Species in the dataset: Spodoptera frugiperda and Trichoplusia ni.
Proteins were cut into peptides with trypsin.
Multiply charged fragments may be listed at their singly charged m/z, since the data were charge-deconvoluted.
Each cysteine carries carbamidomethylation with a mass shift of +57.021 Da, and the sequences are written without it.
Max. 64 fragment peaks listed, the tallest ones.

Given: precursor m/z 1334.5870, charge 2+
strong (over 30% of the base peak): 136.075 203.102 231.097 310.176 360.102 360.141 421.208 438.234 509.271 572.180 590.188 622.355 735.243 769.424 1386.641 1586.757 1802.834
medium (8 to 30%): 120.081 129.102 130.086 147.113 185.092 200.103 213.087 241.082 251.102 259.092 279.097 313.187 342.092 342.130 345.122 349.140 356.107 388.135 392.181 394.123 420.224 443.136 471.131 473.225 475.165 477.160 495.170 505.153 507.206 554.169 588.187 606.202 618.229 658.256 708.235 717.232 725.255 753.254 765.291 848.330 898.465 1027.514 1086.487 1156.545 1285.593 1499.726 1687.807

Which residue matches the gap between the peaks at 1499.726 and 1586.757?
The step is 87.031; serine (S) has residue mass 87.032 and matches it.

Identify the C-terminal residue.
It is lysine (K).

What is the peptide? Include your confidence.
{"TEEDDYLDTSLTEEEEFLAQYK": "almost certain"}

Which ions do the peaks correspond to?
147.113 is y1+ | 310.176 is y2+ | 438.234 is y3+ | 509.271 is y4+ | 622.355 is y5+ | 769.424 is y6+ | 898.465 is y7+ | 1027.514 is y8+ | 1156.545 is y9+ | 1285.593 is y10+ | 1386.641 is y11+ | 1499.726 is y12+ | 1586.757 is y13+ | 1687.807 is y14+ | 1802.834 is y15+ | 231.097 is b2+ | 360.141 is b3+ | 475.165 is b4+ | 590.188 is b5+ | 753.254 is b6+ | 129.102 is y1-H2O+ | 130.086 is y1-NH3+ | 420.224 is y3-H2O+ | 421.208 is y3-NH3+ | 213.087 is b2-H2O+ | 342.130 is b3-H2O+ | 572.180 is b5-H2O+ | 735.243 is b6-H2O+ | 848.330 is b7-H2O+ | 203.102 is a2+ | 200.103 is internal AQ | 241.082 is internal EE-H2O | 251.102 is internal DY-CO | 259.092 is internal EE | 279.097 is internal DY | 313.187 is internal LAQ | 342.092 is internal EDD-H2O | 360.102 is internal EDD | 388.135 is internal EEE | 392.181 is internal DYL | 394.123 is internal DDY | 473.225 is internal LTEE | 507.206 is internal DDYL | 120.081 is imm(F) | 136.075 is imm(Y)

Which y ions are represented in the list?
y1, y2, y3, y4, y5, y6, y7, y8, y9, y10, y11, y12, y13, y14 and y15.